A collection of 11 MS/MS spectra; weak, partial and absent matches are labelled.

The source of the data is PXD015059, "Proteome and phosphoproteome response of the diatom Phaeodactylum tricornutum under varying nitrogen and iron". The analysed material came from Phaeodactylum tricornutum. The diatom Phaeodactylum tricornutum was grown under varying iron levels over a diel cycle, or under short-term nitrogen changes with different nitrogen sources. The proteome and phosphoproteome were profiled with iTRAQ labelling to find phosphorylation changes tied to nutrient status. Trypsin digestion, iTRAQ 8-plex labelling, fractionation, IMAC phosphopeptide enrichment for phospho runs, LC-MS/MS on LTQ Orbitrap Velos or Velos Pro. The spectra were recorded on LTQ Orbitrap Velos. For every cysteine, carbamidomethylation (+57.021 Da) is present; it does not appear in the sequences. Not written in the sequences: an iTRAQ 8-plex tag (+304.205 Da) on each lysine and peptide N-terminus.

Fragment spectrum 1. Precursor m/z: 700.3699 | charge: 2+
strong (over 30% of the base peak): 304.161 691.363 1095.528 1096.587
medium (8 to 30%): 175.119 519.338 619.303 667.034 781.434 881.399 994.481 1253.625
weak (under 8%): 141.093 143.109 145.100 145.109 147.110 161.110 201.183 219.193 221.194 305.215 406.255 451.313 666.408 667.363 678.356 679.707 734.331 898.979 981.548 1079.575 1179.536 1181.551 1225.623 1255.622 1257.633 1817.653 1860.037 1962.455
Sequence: TLFDTVDER (near certain)
Peak annotations: y2 = 304.161, b7 = 1096.587, prec-H2O^2+ = 691.363, y5 = 619.303, b4 = 781.434, y8 = 994.481, y1 = 175.119, y7 = 881.399, b2 = 519.338, b1 = 406.255, b8 = 1225.623, b3 = 666.408, y6 = 734.331, b6 = 981.548, whole tag = 305.215

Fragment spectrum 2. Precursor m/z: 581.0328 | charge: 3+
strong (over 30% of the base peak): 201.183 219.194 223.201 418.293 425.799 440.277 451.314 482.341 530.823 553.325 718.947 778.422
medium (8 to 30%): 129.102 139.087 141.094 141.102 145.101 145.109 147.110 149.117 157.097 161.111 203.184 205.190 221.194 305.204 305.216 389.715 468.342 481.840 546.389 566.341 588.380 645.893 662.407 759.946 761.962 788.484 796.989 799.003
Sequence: IKIPDDK (near certain)
Peak annotations: y4 = 778.422, b3^2+ = 482.341, b2^2+ = 425.799, y1 = 451.314, b1 = 418.293, y2 = 566.341, y6^2+ = 662.407, b5^2+ = 588.380, b6^2+ = 645.893, whole tag = 305.216, y4^2+ = 389.715

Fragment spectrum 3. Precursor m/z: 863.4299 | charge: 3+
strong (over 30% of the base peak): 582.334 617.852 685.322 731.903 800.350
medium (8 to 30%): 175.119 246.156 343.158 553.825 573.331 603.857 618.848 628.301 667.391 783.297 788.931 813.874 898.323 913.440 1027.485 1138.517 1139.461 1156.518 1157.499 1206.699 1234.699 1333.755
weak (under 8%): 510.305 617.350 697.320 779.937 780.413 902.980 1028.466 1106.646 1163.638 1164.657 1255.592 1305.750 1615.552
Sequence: unidentified

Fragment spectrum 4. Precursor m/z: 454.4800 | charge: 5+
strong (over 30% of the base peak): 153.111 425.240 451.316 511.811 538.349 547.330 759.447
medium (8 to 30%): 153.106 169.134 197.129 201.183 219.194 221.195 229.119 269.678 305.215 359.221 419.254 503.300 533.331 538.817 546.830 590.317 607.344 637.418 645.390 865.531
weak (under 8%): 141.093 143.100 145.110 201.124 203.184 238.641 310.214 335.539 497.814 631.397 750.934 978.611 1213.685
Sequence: NGGGKAPVIDLVSK via the M+1 peak (near certain)
Peak annotations: y2 = 538.349, b6^2+ = 547.330, b5^2+ = 511.811, internal PVID = 425.240, b10^2+ = 759.447, y1 = 451.316, internal PV-CO = 169.134, b8^2+ = 645.390, internal PV = 197.129, b6-NH3^2+ = 538.817, y3 = 637.418, b5-NH3^2+ = 503.300, whole tag = 305.215, b4 = 590.317, internal ID = 229.119, b1 = 419.254, y2^2+ = 269.678, y5 = 865.531, internal ID-CO = 201.124, y6 = 978.611, b10-NH3^2+ = 750.934, internal PVI = 310.214

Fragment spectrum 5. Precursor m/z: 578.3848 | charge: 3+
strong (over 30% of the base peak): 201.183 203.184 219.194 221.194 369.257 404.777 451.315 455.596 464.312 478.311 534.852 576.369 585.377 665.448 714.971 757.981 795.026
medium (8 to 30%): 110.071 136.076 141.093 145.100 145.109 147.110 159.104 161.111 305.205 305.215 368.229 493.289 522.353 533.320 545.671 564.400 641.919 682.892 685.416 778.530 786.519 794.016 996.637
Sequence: KAFITIK (near certain)
Peak annotations: y1 = 451.315, b3^2+ = 478.311, b1^2+ = 369.257, y3 = 665.448, b4^2+ = 534.852, b2^2+ = 404.777, b5^2+ = 585.377, b5-H2O^2+ = 576.369, y2 = 564.400, y6 = 996.637, y4 = 778.530, b6^2+ = 641.919, whole tag = 305.215

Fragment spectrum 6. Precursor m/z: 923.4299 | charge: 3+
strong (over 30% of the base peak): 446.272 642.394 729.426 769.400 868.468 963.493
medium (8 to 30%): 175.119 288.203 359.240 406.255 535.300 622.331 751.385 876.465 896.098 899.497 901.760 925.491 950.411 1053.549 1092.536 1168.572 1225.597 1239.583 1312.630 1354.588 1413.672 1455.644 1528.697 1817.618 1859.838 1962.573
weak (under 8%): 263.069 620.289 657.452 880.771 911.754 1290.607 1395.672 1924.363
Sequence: TESFVGQDGSTDM(ox)ESM(ox)SPVSALR via the M+1 peak (near certain)
Peak annotations: b5 = 868.468, y6 = 642.394, y7 = 729.426, y4 = 446.272, y9 = 963.493, b4 = 769.400, b7 = 1053.549, b8 = 1168.572, y1 = 175.119, b9 = 1225.597, y2 = 288.203, y10 = 1092.536, y8 = 876.465, b6 = 925.491, b10 = 1312.630, y3 = 359.240, prec-CH4SO^3+ = 901.760, y12 = 1354.588, b2 = 535.300, b12 = 1528.697, b11 = 1413.672, b3 = 622.331, y13 = 1455.644, b4-H2O = 751.385, y9-CH4SO = 899.497, b1 = 406.255, y18^2+ = 950.411, y11 = 1239.583, y11^2+ = 620.289, b11-H2O = 1395.672, y12-CH4SO = 1290.607, internal DM(ox) = 263.069

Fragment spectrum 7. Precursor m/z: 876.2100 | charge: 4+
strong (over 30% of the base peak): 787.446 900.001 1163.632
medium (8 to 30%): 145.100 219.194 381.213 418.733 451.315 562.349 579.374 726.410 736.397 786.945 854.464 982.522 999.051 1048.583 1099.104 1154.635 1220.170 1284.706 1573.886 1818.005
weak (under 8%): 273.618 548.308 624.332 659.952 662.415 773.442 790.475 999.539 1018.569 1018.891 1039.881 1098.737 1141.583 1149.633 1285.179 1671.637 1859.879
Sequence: unidentified

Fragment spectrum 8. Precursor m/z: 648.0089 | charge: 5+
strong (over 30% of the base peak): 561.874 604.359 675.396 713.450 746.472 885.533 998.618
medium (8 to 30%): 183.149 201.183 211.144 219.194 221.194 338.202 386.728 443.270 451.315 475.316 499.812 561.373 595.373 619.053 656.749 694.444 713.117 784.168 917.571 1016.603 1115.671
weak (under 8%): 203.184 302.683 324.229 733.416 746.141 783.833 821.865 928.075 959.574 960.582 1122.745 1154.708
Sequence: GIEAPLLVGLLANKDPAAKK via the M+1 peak (near certain)
Peak annotations: y5^2+ = 561.874, b4 = 675.396, y12^3+ = 713.450, b6 = 885.533, y13^3+ = 746.472, b3 = 604.359, b7 = 998.618, y14^3+ = 784.168, y9^3+ = 619.053, y10^3+ = 656.749, y11^3+ = 694.444, b2 = 475.316, internal PL-CO = 183.149, internal PL = 211.144, y1 = 451.315, y8^3+ = 595.373, internal PLL = 324.229, internal ANKD = 733.416, y9^2+ = 928.075, b9 = 1154.708, y5 = 1122.745, y15^3+ = 821.865

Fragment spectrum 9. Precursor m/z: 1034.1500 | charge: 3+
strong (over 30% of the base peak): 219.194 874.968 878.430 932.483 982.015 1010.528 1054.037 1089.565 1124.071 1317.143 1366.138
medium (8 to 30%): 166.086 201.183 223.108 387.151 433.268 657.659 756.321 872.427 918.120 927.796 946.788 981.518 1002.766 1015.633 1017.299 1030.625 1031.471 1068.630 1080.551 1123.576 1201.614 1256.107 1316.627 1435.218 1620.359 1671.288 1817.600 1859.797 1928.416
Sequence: QYEESFLDKDVGSAS(ph)PSSDFGF (very likely)
Peak annotations: b15-H3PO4^2+ = 1124.071, b11^2+ = 982.015, b19-H3PO4^2+ = 1317.143, b12^2+ = 1010.528, b14^2+ = 1089.565, b10^2+ = 932.483, b19^2+ = 1366.138, b13^2+ = 1054.037, b9^2+ = 874.968, y2 = 223.108, y7 = 756.321, b8 = 1316.627, y1 = 166.086, internal PSSD = 387.151, b7 = 1201.614, b17-H2O^2+ = 1256.107, b1 = 433.268, b14-H2O^2+ = 1080.551

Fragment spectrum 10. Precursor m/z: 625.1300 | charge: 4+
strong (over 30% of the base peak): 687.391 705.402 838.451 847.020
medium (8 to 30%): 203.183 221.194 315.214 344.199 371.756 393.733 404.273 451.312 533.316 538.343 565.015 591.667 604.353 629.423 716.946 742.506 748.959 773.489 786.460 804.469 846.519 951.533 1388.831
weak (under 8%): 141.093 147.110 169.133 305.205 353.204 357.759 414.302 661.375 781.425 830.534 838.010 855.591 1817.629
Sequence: VEATVPVKILGGGESK via the M+1 peak (near certain)
Peak annotations: y11^2+ = 847.020, b4-H2O = 687.391, y6 = 838.451, b4 = 705.402, b5 = 804.469, y11^3+ = 565.015, y2 = 538.343, b3 = 604.353, b2 = 533.316, b8^2+ = 716.946, y7 = 951.533, b1 = 404.273, internal PVK = 629.423, b9^2+ = 773.489, y9^2+ = 748.959, internal PVKI = 742.506, b5-H2O = 786.460, y1 = 451.312, y5 = 781.425, whole tag = 305.205, internal PVKIL = 855.591, y11-H2O^2+ = 838.010

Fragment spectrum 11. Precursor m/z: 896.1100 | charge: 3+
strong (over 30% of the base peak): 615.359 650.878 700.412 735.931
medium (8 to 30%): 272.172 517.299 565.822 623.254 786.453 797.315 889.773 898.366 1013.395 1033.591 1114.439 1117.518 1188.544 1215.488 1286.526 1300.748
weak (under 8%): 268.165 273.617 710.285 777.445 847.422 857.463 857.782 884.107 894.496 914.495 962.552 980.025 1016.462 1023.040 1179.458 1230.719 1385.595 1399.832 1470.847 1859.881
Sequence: unknown